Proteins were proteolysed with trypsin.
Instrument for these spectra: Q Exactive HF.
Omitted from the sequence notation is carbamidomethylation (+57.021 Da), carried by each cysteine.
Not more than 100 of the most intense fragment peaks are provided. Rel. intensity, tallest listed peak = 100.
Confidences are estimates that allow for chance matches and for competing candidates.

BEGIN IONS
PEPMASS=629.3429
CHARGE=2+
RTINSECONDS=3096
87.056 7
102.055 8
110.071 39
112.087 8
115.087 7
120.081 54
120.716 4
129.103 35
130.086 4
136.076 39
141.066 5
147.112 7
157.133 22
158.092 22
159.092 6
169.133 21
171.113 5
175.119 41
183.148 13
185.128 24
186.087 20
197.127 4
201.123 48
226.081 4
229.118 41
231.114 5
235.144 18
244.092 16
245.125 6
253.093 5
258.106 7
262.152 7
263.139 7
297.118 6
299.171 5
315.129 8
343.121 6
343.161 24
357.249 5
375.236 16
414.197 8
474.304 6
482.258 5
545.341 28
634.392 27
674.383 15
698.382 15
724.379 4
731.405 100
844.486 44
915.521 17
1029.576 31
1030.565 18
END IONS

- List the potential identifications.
  VENALGEAVLSR
Certainty: secure, 99%
Also possible: n/a

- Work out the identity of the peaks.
  731.405 y7
201.123 a2
844.486 y8
175.119 y1
229.118 b2
1029.576 y10
545.341 y5
343.161 b3
185.128 internal AL
158.092 y1-NH3
157.133 internal AL-CO
186.087 internal NA
915.521 y9
244.092 internal EN
375.236 y3
674.383 y6
102.055 imm E
112.087 imm R-NH3
414.197 b4
315.129 internal ENA
258.106 internal GEA
262.152 y2
87.056 imm N
245.125 y2-NH3
297.118 internal ENA-H2O
474.304 y4
299.171 internal NAL
171.113 internal LG
226.081 internal EN-H2O

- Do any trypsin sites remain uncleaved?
  No, none.

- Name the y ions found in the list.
  y1, y2, y3, y4, y5, y6, y7, y8, y9 and y10.

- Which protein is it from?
  30S ribosomal protein S1 (SAMN04488557_0384, A0A1I7MV01, Hyphomicrobium facile), residues 87 to 98 (shared; other genes: 1).

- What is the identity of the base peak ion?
  The signal at m/z 731.405 is annotated y7: the last 7 residues (GEAVLSR), charge 1+.